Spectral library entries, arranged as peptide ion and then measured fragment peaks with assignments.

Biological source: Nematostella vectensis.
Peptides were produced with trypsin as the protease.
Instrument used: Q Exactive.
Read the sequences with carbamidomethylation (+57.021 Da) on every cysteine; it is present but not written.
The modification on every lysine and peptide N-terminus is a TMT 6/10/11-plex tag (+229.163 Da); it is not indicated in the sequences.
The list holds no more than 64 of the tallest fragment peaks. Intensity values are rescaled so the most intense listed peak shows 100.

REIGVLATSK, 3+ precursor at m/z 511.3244
• 110.071;29
• 112.087;5 [R-NH3 immonium]
• 120.080;7
• 136.075;13
• 145.096;6 [internal AT-CO]
• 173.091;5 [internal AT]
• 175.118;22
• 176.159;14
• 185.128;8 [internal LA]
• 188.159;11
• 219.146;10
• 230.169;100 [whole tag]
• 244.162;12
• 248.180;16
• 255.144;9
• 272.170;9
• 301.242;5
• 329.238;10
• 376.274;48 [y1]
• 392.254;16
• 430.299;5
• 443.280;18
• 448.797;5
• 463.306;65 [y2]
• 489.358;8
• 515.312;18 [b2]
• 522.806;11
• 538.345;6
• 559.431;12
• 564.353;68 [y3]
• 583.376;5
• 587.426;8
• 617.378;8 [y4-H2O]
• 635.390;65 [y4]
• 657.423;6 [a4]
• 668.390;26 [b4-NH3]
• 685.416;46 [b4]
• 686.934;9
• 739.465;5
• 748.474;14 [y5]
• 756.490;96 [a5]
• 767.457;23 [b5-NH3]
• 784.484;75 [b5]
• 863.504;7
• 863.526;18
• 869.574;46 [a6]
• 880.542;6 [b6-NH3]
• 897.568;61 [b6]
• 940.611;14 [a7]
• 944.567;8
• 968.606;41 [b7]
• 995.566;5
• 1051.643;7 [b8-H2O]
• 1069.654;8 [b8]
• 1089.620;24
• 1174.692;6
• 1203.663;11
• 1216.715;5
• 1218.706;9
• 1260.727;9
• 1356.828;8
• 1373.853;33
• 1487.923;5
• 1513.941;20
Reliability: firm